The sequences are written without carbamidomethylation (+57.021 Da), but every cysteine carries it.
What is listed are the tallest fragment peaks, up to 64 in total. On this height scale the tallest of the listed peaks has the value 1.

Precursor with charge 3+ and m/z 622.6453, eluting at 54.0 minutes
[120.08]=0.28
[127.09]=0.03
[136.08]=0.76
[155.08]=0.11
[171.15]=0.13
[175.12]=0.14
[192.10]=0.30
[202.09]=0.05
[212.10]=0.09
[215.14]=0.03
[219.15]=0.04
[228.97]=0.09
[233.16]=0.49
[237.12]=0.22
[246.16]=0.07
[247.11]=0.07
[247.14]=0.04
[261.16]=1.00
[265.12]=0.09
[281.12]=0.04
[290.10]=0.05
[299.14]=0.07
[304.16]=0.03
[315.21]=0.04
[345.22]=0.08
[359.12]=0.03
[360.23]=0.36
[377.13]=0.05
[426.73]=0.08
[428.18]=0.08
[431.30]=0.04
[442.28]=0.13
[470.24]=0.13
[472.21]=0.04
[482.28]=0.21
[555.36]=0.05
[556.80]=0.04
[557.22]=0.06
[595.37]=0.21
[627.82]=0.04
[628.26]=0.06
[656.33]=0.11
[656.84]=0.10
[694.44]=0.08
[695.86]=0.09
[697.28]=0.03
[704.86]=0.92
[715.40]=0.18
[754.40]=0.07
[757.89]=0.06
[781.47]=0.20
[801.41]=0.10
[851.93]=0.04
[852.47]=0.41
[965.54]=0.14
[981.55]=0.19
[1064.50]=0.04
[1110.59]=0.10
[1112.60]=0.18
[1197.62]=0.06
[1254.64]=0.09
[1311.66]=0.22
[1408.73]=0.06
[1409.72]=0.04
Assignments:
175.12	y1
345.22	y3
442.28	y4
555.36	y5
715.40	y6
426.73	y7^2
965.54	y8
1112.60	y9
556.80	y9^2
757.89	y13^2
801.41	y14^2
851.93	y15^2
265.12	b2
1409.72	y12-H2O
247.11	b2-H2O
237.12	a2
290.10	int(SSD)
377.13	int(SSDS)
120.08	immonium F
136.08	immonium Y
Leading candidate: YTSSDSIFLHCLPAVR
Confidence: confident
Calculated monoisotopic mass: 1864.9142 Da; Precursor mass error: -0.1 ppm; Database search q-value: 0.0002; Precursor neutral mass: 1864.914 Da; Residues the ladder does not order: S4-I7, A14-V15

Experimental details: Conditions of this sample: organism: Metallosphaera javensis; material: whole cells; treatment: none (host monoculture). Cleavage enzyme: trypsin. Mass spectrometer: Orbitrap Exploris 480. Fragmentation method: HCD.